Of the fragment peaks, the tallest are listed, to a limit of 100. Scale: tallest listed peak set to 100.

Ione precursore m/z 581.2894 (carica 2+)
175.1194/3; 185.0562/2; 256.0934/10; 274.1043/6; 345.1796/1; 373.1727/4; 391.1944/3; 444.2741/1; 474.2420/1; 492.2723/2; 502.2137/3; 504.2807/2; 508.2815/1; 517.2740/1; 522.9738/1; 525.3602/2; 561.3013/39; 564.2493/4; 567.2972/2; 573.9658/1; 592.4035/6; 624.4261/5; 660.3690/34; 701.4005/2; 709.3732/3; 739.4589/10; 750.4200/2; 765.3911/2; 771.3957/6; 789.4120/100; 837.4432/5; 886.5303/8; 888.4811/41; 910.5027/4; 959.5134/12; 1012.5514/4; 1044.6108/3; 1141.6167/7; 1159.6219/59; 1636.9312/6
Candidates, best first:
* DSAVEVGLSER | 99%
Error: -2.7 ppm
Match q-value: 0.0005
Observed mass: 1160.564 Da
Residues the ladder does not order: D1-S2, S9-E10
Peak labels:
ion	m/z
y1	175.1194
b2-18	185.0562
b3-18	256.0934
b3	274.1043
a4	345.1796
b4	373.1727
y3	391.1944
b5	502.2137
y4	504.2807
y5	561.3013
y6	660.3690
b8	771.3957
y7	789.4120
y8	888.4811
y9	959.5134

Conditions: The biological source of the sample is Physcomitrium patens. Protease for the digest: trypsin. MS instrument: LTQ Orbitrap Velos.